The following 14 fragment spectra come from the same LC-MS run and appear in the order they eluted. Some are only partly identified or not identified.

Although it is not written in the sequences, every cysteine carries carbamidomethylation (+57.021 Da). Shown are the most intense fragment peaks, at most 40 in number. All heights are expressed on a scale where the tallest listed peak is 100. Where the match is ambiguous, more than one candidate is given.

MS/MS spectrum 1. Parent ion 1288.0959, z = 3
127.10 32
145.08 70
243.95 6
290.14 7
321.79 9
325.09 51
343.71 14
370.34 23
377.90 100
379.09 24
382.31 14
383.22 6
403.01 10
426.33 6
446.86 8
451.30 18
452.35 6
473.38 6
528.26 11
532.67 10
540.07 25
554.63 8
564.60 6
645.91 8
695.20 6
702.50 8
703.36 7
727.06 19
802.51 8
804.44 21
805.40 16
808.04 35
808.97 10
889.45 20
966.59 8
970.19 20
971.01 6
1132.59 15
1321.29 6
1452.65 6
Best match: no peptide assigned
Neutral mass: 3861.266 Da

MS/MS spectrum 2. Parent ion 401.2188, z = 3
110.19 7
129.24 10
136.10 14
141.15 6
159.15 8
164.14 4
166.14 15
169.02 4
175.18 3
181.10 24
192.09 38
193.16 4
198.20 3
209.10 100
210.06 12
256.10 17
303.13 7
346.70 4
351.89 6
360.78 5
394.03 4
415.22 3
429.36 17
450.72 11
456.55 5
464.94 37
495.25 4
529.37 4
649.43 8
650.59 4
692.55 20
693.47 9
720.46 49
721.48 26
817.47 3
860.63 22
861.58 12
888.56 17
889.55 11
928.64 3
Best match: unidentified
Neutral mass: 1200.635 Da

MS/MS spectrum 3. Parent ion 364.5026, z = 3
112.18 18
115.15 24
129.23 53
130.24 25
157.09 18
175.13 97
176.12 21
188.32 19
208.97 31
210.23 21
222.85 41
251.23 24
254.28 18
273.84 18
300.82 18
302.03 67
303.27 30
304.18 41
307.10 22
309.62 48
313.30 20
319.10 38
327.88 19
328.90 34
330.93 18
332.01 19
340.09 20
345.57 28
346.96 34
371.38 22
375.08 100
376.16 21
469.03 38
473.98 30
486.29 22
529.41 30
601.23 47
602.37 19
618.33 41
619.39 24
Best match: no peptide assigned
Neutral mass: 1090.486 Da

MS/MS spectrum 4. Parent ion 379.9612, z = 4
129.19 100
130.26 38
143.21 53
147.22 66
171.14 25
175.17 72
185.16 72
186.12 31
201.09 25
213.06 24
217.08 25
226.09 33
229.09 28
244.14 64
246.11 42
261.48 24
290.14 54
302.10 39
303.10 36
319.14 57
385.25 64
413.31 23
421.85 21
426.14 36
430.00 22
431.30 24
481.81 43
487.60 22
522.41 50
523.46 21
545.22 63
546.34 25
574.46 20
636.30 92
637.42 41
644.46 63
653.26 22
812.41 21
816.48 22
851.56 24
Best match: NAALTFGALLAQNGR (prob. 55%)
Neutral mass: 1515.816 Da
Fragment annotation: 175.17 = y1 | 545.22 = y5 | 421.85 = y8++ | 574.46 = y11++ | 522.41 = b11++ | 229.09 = a3 | 546.34 = y5 13C

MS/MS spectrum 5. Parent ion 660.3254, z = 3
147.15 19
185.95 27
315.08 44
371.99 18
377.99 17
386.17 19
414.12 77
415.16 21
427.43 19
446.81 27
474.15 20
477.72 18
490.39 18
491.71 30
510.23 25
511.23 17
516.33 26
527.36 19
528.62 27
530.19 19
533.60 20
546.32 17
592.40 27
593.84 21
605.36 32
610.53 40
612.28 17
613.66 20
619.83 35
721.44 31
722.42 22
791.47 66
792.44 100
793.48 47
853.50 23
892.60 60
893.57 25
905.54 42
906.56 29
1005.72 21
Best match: no reliable match
Neutral mass: 1977.954 Da

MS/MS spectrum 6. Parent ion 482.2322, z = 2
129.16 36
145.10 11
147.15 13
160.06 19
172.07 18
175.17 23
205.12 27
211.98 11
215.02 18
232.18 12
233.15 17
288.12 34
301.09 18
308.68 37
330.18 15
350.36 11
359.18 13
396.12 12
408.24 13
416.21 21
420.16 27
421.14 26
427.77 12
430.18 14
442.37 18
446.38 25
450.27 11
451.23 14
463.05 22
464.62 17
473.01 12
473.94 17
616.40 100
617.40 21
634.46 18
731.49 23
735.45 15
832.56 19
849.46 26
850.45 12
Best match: MTDPVTGSR (prob. 85%)
Share of listed intensity explained: 37%
Backbone bonds with an ion: 5 of 8
Neutral mass: 962.450 Da
Fragment annotation: 175.17 = y1 | 420.16 = y4 | 616.40 = y6 | 308.68 = y6++ | 731.49 = y7 | 832.56 = y8 | 233.15 = b2 | 330.18 = b3-H2O | 205.12 = a2 | 617.40 = y6 13C

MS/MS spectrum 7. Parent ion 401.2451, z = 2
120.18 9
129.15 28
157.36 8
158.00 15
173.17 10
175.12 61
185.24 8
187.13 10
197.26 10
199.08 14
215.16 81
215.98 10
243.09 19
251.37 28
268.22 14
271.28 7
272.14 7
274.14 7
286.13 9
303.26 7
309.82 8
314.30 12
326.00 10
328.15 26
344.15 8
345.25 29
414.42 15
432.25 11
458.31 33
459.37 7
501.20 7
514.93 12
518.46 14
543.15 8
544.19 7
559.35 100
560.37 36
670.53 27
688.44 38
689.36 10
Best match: IETIAVR (prob. 98%)
Share of listed intensity explained: 61%
Backbone bonds with an ion: 6 of 6
Neutral mass: 800.476 Da
Fragment annotation: 175.12 = y1 | 274.14 = y2 | 345.25 = y3 | 458.31 = y4 | 559.35 = y5 | 688.44 = y6 | 243.09 = b2 | 344.15 = b3 | 158.00 = y1-NH3 | 328.15 = y3-NH3 | 271.28 = y5-H2O++ | 215.16 = a2 | 459.37 = y4 13C | 560.37 = y5 13C | 689.36 = y6 13C

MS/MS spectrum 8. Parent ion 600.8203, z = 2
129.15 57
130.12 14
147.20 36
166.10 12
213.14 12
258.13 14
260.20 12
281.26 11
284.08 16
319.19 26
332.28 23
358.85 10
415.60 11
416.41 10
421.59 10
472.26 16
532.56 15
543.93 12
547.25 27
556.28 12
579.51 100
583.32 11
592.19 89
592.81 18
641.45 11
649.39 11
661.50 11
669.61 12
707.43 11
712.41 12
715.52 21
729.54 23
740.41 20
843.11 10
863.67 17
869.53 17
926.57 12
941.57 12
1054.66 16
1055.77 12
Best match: no peptide assigned
Neutral mass: 1199.626 Da

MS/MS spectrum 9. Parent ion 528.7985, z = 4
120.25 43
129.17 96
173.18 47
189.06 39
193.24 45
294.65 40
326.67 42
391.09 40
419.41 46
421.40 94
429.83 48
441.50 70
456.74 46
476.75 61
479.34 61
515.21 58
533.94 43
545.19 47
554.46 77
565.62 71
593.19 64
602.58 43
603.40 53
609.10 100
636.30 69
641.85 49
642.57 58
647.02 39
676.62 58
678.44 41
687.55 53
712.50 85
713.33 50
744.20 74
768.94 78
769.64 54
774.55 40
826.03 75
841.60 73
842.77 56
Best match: STVFKDLHTIEPEKILNK (prob. 75%)
Neutral mass: 2111.165 Da
Fragment annotation: 841.60 = y7 | 593.19 = y10++ | 441.50 = y11+++ | 189.06 = b2 | 678.44 = b6 | 515.21 = b9++ | 636.30 = b11++ | 120.25 = Imm-F

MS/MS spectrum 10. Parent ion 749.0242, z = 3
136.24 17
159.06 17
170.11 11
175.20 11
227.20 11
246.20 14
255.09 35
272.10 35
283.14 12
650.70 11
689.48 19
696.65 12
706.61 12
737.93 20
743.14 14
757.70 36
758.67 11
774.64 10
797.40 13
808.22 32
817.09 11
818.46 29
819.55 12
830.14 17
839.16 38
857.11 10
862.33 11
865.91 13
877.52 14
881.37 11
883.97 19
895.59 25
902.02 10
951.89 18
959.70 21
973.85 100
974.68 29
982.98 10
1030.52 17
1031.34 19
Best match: WLTDDTPDRPDDPVAYAAAR (prob. 90%)
Share of listed intensity explained: 43%
Backbone bonds with an ion: 6 of 19
Neutral mass: 2244.051 Da
Fragment annotation: 175.20 = y1 | 246.20 = y2 | 818.46 = y8 | 757.70 = y14++ | 808.22 = y15++ | 973.85 = y18++ | 839.16 = b15-H2O++ | 272.10 = a2 | 743.14 = precursor-H2O+++ | 136.24 = Imm-Y | 819.55 = y8 13C

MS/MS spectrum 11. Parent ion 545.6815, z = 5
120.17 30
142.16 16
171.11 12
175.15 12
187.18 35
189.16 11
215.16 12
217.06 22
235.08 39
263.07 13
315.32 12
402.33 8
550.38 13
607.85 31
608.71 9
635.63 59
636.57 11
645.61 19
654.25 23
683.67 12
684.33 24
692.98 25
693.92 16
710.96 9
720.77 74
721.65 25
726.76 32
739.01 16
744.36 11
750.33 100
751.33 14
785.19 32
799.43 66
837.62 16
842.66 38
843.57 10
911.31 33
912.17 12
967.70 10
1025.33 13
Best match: ITDFAQDLHDALDGLERWPEKVR (prob. 99%)
Share of listed intensity explained: 60%
Backbone bonds with an ion: 14 of 22
Protein match: Leucine--tRNA ligase (leuS, A0A2N9AUK5)
Location: 209-231
Neutral mass: 2723.371 Da
Fragment annotation: 175.15 = y1 | 402.33 = y3 | 550.38 = y8++ | 635.63 = y10++ | 692.98 = y11++ | 785.19 = y13++ | 842.66 = y14++ | 911.31 = y15++ | 607.85 = y15+++ | 967.70 = y16++ | 645.61 = y16+++ | 1025.33 = y17++ | 726.76 = y18+++ | 750.33 = y19+++ | 799.43 = y20+++ | 837.62 = y21+++ | 215.16 = b2 | 187.18 = a2 | 120.17 = Imm-F

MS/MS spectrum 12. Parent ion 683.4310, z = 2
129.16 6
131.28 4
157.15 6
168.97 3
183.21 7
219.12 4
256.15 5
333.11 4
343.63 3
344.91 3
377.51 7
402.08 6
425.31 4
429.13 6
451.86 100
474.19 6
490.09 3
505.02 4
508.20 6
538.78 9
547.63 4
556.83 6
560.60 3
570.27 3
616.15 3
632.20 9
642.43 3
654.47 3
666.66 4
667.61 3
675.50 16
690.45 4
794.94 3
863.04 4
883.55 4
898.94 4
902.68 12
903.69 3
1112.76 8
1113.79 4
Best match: not identified
Neutral mass: 1364.847 Da

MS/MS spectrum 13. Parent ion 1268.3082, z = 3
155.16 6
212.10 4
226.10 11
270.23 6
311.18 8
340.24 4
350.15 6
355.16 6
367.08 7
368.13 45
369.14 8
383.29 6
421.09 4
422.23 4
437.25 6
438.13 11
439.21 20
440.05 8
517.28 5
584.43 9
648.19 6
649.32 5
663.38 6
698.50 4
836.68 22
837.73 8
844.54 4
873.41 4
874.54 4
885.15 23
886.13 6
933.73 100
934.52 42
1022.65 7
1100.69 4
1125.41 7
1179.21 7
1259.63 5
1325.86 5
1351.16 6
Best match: unidentified
Neutral mass: 3801.903 Da

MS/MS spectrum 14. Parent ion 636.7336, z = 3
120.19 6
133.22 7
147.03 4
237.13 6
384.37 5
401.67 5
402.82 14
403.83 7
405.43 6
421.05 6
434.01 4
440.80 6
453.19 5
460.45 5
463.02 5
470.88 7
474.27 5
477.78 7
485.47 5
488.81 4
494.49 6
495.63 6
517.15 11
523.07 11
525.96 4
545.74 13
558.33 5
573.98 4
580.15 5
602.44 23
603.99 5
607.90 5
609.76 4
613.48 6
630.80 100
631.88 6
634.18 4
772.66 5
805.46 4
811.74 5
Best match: no peptide assigned
Neutral mass: 1907.179 Da

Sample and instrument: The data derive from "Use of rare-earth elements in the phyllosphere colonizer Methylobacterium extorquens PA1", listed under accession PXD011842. Taxonomy: Methylorubrum extorquens PA1. Experimental condition: strain: PA1; material: bacterial cells. Protease for the digest: trypsin. Run on Orbitrap Fusion, fragmented with HCD. Fragment tolerance: 0.5 m/z.